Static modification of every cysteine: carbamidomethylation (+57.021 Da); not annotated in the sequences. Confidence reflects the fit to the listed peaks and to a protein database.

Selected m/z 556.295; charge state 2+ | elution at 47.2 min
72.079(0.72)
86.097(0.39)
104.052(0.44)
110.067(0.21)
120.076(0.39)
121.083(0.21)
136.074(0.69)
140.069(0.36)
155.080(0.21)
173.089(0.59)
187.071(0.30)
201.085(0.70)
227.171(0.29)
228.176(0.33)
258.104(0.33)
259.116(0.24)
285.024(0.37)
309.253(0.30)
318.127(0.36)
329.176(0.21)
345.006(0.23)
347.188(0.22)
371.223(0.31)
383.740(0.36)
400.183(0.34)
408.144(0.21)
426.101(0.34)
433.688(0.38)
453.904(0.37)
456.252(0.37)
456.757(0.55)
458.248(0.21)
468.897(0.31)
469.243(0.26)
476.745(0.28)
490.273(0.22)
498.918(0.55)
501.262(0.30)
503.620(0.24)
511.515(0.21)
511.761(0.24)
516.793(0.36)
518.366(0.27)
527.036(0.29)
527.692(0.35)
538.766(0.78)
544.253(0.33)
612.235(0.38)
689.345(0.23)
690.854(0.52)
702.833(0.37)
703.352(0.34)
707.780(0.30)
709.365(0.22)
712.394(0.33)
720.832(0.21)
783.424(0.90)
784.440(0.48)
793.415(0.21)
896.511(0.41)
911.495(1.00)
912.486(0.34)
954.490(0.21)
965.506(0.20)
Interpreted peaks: -
Plausible peptides: no reliable match
Measured neutral mass: 1110.575 Da

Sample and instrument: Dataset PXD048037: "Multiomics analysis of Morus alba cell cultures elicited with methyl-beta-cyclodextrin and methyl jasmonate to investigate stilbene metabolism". Sampled organism(s): Morus alba. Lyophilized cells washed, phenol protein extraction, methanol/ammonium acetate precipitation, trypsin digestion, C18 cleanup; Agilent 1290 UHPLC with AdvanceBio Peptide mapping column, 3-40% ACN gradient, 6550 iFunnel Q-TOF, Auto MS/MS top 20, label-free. Sample details: material: suspension culture cells; extract: total protein, phenol extraction, tryptic digest. The protein sample was treated with trypsin for digestion. The instrument was 6550 iFunnel Q-TOF LC/MS, and the fragmentation method was CID.